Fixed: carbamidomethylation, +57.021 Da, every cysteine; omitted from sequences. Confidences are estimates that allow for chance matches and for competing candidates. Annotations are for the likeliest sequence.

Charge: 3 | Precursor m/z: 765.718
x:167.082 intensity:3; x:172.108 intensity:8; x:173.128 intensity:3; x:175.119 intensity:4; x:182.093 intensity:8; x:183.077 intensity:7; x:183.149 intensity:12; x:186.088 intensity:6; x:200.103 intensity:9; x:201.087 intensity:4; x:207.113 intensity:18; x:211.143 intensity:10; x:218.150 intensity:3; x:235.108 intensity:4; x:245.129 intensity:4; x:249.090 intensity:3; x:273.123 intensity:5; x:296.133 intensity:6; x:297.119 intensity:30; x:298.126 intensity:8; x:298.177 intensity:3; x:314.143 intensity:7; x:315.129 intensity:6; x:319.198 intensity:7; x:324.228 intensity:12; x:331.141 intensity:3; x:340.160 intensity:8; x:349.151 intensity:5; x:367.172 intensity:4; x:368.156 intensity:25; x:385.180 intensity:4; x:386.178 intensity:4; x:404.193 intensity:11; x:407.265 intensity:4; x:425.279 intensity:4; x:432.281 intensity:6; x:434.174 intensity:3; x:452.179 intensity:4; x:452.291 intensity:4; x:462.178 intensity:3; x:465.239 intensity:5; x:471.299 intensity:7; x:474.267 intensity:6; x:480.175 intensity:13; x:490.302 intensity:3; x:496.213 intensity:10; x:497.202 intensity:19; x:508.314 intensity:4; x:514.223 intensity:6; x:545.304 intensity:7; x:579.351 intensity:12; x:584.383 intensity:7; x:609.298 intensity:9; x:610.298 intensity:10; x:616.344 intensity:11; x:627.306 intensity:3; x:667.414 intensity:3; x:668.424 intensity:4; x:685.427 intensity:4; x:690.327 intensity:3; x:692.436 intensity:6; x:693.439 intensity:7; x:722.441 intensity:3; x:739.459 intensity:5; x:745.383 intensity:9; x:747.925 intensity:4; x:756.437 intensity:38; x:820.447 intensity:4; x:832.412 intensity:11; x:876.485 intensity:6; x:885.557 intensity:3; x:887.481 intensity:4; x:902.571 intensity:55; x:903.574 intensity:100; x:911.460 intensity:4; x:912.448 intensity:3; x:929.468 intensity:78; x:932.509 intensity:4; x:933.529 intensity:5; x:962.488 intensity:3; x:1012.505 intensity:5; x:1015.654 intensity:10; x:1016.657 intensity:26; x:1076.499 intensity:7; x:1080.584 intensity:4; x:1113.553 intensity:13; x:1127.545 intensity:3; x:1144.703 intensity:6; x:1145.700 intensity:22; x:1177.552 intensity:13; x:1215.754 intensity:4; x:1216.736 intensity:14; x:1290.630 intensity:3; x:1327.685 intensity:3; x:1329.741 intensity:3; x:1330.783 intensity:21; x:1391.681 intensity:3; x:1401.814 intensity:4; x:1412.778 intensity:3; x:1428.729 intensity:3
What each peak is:
- 175.119: y1
- 207.113: a2
- 235.108: b2
- 324.228: int. PIL
- 331.141: b4-H2O
- 349.151: b4
- 425.279: int. PILT
- 462.178: b5-H2O
- 465.239: y9++
- 474.267: y4
- 545.304: y5
- 616.344: y6
- 690.327: b7
- 745.383: y7
- 832.412: y8
- 911.460: y9-H2O
- 912.448: y9-NH3
- 929.468: y9
- 1012.505: y10-CH4SO
- 1076.499: y10
- 1113.553: y11-CH4SO
- 1177.552: y11
- 1290.630: y12
- 1327.685: y13-CH4SO
- 1391.681: y13
- 1428.729: y14-CH4SO
Ranking:
- SFGGMPILTTITM(+15.99)PSEAAGIER (firm, 99%)
Modified residues: oxidation on M13 | Molecular formula: C99H163N25O33S2 | Monoisotopic mass: 2294.1287 Da | Bond coverage: 14 of 21 | Organism: Segatella baroniae
Likely also present: QANAEIPIIFLTAK/2 at m/z 764.94, with b2 200.103, y2 218.150, b3 314.143, y3 319.198, b4 385.180, y4 432.281, b5 514.223, y5 579.351, b6 627.306, y6 692.436, y8 902.571, y9 1015.654, y10 1144.703

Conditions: This one is from Segatella baroniae B14. Experimental condition: strain: B14; material: cells; medium: M2-B. Enzyme: trypsin. Mass spectrometer Q Exactive HF, fragmentation HCD.